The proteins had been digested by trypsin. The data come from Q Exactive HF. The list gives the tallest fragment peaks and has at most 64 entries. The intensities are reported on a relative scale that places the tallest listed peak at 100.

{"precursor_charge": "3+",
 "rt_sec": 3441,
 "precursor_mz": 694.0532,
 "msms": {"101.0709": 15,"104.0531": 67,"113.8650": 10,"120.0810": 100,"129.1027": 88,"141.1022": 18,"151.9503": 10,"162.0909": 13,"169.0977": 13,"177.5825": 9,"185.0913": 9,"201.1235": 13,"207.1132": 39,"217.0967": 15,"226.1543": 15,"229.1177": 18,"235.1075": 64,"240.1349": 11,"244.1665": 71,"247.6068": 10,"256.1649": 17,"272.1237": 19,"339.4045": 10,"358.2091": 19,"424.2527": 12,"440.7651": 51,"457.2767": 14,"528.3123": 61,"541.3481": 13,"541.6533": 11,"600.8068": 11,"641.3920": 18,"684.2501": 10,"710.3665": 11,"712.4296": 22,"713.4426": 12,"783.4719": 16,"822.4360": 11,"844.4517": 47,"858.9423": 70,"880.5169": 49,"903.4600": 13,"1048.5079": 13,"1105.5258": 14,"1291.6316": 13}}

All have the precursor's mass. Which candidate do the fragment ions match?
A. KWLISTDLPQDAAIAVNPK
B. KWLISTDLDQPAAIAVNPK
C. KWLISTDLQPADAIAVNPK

B, which is KWLISTDLDQPAAIAVNPK.

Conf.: 0.99
Labelled peaks:
* 129.1027 = y1-H2O
* 244.1665 = y2
* 528.3123 = y5
* 440.7651 = y9 2+
* 880.5169 = y9
* 844.4517 = b7
* 712.4296 = y7
* 358.2091 = y3
* 641.3920 = y6
* 256.1649 = internal AAI
* 783.4719 = y8
* 101.0709 = imm. Q
* 226.1543 = y2-H2O
* 457.2767 = y4
* 541.3481 = b4
* 424.2527 = internal PAAIA
* 240.1349 = internal PAA
* 600.8068 = b10 2+